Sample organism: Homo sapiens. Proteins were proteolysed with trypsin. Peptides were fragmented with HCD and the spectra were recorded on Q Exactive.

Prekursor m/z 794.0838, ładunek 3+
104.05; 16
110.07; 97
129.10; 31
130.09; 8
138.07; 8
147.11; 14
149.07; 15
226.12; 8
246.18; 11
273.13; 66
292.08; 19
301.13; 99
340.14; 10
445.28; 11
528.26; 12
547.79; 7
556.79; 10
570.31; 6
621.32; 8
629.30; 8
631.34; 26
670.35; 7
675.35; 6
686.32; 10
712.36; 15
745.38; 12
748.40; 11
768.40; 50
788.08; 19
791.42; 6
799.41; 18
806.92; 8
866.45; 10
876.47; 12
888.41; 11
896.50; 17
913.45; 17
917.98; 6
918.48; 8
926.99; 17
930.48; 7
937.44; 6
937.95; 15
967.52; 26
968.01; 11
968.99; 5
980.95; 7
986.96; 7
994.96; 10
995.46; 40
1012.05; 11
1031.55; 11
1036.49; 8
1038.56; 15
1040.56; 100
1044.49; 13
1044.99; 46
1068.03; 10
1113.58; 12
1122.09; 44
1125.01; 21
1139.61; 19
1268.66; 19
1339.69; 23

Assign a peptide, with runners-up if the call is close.
* HYGGLTGLNKAETAAKHGEAQVK, very strong, 99%

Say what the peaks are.
H immonium 110.07
y1-H2O 129.10
y1-NH3 130.09
y1 147.11
y2 246.18
a2 273.13
b2 301.13
b3-H2O 340.14
y4 445.28
b5 528.26
b11-H2O++ 547.79
b11++ 556.79
y11++ 570.31
b12++ 621.32
b6 629.30
y6 631.34
y13++ 670.35
b7 686.32
y22+++ 748.40
y7 768.40
parent-H2O+++ 788.08
y15++ 791.42
b8 799.41
b16++ 806.92
b17-H2O++ 866.45
y17++ 876.47
y8 896.50
b9 913.45
y18-NH3++ 918.48
y18++ 926.99
y9 967.52
y20++ 1012.05
y21-H2O++ 1031.55
y10 1038.56
y21++ 1040.56
b21++ 1068.03
y22-NH3++ 1113.58
y22++ 1122.09
y11 1139.61
y12 1268.66
y13 1339.69